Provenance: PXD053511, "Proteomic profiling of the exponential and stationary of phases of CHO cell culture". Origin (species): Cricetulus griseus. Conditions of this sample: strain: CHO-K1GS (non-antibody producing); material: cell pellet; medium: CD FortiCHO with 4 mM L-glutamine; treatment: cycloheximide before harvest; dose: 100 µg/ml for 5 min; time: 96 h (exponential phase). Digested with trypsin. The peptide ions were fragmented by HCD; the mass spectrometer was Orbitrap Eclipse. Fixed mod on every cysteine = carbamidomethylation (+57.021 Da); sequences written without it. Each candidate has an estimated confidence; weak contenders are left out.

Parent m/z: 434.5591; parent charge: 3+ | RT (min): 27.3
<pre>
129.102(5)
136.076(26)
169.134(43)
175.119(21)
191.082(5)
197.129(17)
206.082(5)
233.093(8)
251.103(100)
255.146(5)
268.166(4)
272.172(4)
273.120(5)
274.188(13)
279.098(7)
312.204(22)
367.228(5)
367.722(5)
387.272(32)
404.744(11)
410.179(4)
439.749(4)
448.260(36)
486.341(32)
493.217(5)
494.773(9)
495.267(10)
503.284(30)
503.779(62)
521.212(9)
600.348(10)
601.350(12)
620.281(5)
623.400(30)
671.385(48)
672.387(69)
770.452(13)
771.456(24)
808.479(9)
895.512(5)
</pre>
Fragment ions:
m/z 175.12: y1 +R
m/z 274.19: y2 +V
m/z 387.27: y3 +I
m/z 486.34: y4 +V
m/z 623.40: y5 +H
m/z 312.20: y5^2
m/z 808.48: y7 +GQ
m/z 404.74: y7^2
m/z 895.51: y8 +S
m/z 448.26: y8^2
m/z 279.10: b2 +DY
m/z 367.72: y6-17^2
m/z 439.75: y8-17^2
m/z 503.28: y9-18^2
m/z 503.78: y9-17^2
m/z 251.10: a2
m/z 273.12: QSG internal
m/z 410.18: SGQH internal
m/z 136.08: imm. Y
Peptide: DYQSGQHVIVR (confidence 99%)
Explained intensity: 59%
Backbone bonds with an ion: 8 of 10
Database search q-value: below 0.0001
From protein: Vesicle-fusing ATPase (NSF, P18708)
Organism: Cricetulus griseus
Measured neutral mass: 1300.655 Da